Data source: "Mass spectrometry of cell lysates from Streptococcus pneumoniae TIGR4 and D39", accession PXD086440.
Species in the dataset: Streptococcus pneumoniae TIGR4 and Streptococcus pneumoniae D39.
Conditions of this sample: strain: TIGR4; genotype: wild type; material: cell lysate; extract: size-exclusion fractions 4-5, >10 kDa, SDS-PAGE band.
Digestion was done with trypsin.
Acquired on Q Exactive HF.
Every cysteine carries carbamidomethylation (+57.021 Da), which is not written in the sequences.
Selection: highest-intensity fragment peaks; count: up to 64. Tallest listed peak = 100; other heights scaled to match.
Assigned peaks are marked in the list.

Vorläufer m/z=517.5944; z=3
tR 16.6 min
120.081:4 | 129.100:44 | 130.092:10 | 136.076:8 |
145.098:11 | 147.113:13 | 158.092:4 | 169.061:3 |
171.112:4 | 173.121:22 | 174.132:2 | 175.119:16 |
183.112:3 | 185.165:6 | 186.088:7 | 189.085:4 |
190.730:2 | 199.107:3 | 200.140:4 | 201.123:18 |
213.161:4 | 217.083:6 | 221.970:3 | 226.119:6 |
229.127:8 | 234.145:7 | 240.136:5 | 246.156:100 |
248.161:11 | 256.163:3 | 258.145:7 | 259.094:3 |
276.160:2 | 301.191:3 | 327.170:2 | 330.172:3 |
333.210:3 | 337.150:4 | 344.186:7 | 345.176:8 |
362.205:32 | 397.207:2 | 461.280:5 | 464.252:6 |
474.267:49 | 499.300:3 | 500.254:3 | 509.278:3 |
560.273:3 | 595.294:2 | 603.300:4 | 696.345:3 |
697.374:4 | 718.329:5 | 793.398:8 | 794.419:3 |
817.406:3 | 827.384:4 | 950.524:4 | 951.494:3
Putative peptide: no reliable match
Neutral mass: 1549.761 Da